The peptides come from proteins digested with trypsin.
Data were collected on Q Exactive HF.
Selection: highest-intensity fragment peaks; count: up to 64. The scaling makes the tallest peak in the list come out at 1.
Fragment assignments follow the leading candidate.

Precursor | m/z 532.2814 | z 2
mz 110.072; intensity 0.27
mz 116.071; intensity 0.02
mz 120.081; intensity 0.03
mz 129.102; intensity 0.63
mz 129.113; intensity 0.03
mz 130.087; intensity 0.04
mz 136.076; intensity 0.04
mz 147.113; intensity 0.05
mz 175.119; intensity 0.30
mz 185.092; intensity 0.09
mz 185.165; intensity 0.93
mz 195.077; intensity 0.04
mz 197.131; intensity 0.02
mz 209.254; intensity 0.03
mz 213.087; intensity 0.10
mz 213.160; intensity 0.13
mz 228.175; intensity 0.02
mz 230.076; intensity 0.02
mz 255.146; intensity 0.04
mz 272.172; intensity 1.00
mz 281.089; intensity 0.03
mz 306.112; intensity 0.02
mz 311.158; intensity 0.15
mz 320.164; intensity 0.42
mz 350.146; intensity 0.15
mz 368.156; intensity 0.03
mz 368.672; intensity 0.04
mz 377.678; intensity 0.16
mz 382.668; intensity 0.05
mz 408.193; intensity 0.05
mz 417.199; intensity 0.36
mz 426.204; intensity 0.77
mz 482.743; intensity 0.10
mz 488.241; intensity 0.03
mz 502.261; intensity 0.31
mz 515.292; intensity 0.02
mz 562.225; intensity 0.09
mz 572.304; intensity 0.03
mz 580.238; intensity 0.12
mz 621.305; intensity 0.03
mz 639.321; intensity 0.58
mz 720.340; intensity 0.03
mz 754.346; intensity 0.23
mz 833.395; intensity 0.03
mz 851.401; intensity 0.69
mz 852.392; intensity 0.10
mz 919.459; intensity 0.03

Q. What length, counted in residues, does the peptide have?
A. 9 residues.

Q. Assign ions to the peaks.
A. y1 +R at 175.119, y2 +P at 272.172, y4 +TE at 502.261, y5 +H at 639.321, y5^2 at 320.164, y6 +D at 754.346, y6^2 at 377.678, y7 +P at 851.401, y7^2 at 426.204, y8^2 +L at 482.743, b2 +VL at 213.160, y2-NH3 at 255.146, y5-H2O at 621.305, y5-H2O^2 at 311.158, y6-H2O^2 at 368.672, y7-H2O at 833.395, y7-H2O^2 at 417.199, a2 at 185.165, internal PD-CO at 185.092, internal PD at 213.087, internal PDH at 350.146, internal HTE at 368.156, internal PDHTE at 580.238, Imm-H at 110.072, Imm-R at 129.113

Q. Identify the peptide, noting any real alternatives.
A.
  VLPDHTEPR, 99%